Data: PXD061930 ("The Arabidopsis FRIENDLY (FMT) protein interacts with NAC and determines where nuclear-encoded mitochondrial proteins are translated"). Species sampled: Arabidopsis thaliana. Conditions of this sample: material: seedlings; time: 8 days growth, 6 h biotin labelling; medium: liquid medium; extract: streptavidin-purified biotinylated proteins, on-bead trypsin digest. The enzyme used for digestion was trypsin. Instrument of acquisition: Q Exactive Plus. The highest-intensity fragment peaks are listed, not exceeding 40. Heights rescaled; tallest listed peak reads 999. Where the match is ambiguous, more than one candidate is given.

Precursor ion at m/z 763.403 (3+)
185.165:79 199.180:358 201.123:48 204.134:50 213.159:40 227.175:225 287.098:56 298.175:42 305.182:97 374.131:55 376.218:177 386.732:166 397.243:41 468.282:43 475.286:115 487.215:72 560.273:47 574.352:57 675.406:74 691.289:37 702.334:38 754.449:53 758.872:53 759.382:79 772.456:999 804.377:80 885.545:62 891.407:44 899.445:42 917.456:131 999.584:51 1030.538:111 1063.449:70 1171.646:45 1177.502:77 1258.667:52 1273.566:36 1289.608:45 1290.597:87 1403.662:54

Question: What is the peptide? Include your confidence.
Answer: ILSSDKDSALSGDNLPTVVATGK
Probability correct: 99%

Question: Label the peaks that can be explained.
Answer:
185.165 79 unknown
199.180 358 a2
201.123 48 int(LS)
204.134 50 y2
213.159 40 unknown
227.175 225 b2
287.098 56 int(GDN)
298.175 42 int(PTV)
305.182 97 y3
374.131 55 int(SGDN)
376.218 177 y4
386.732 166 y8²⁺
397.243 41 int(PTVV)
468.282 43 int(PTVVA)
475.286 115 y5
487.215 72 unknown
560.273 47 unknown
574.352 57 y6
675.406 74 y7
691.289 37 unknown
702.334 38 b14²⁺
754.449 53 y8-H2O
758.872 53 b15²⁺
759.382 79 b7
772.456 999 y8
804.377 80 unknown
885.545 62 y9
891.407 44 unknown
899.445 42 b9-H2O
917.456 131 b9
999.584 51 y10
1030.538 111 b10
1063.449 70 unknown
1171.646 45 unknown
1177.502 77 unknown
1258.667 52 y13
1273.566 36 unknown
1289.608 45 b13
1290.597 87 unknown
1403.662 54 b14

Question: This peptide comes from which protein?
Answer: Uncharacterized protein At2g28360 (Q9SKN4), residues 464 to 486; number of other genes with the same peptide: 4.

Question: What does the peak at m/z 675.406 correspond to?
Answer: Assignment for m/z 675.406: y7, i.e. the last 7 residues (TVVATGK), charge 1+.

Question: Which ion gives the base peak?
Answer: The ion y8 gives the peak at m/z 772.456; it corresponds to the last 8 residues (PTVVATGK), charge 1+.